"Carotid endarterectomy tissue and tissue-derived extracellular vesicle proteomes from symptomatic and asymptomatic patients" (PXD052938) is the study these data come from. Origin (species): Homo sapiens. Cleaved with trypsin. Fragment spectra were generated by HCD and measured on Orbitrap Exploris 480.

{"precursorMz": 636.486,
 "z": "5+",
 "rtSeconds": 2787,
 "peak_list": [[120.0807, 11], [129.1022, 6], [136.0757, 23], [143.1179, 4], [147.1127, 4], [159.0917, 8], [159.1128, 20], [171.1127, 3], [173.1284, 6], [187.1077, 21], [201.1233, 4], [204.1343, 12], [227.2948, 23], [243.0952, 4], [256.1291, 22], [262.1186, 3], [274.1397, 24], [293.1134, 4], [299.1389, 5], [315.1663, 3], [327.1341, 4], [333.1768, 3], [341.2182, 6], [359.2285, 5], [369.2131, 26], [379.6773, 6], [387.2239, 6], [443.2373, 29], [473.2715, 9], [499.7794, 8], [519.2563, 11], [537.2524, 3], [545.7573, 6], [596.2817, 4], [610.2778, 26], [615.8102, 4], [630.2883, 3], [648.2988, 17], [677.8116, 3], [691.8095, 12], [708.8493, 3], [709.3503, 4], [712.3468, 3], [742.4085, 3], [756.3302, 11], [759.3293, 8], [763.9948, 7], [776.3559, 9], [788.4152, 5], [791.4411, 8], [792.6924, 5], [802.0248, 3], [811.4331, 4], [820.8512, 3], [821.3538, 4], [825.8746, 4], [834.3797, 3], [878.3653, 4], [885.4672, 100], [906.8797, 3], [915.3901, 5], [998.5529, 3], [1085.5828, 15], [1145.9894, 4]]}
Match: GTFAHRDFSAEYEEDGKYEGLQEWEGK 99%
Formula: C141H196N36O49; Calculated mass: 3177.3952 Da; Explained intensity: 37%; From protein: Apolipoprotein B-100 (APOB, P04114); Residues: 3947-3973; Protein's organism: Homo sapiens; Precursor neutral mass: 3177.394 Da; Order taken from the database: G1-A10, K17-G20
Annotated peaks:
120.0807: imm. F
129.1022: y1-H2O
136.0757: imm. Y
147.1127: y1
159.0917: imm. W
187.1077: y2-NH3
204.1343: y2
315.1663: y3-H2O
333.1768: y3
379.6773: y6-H2O++
519.2563: y4
545.7573: b10++
610.2778: b11++
630.2883: y5-H2O
648.2988: y5
691.8095: b12++
712.3468: y12++
756.3302: b13++
759.3293: y6-NH3
763.9948: b20+++
776.3559: y6
820.8512: b14++
821.3538: b14++ isotope
825.8746: y14-NH3++
834.3797: y14++
878.3653: b15++
906.8797: b16++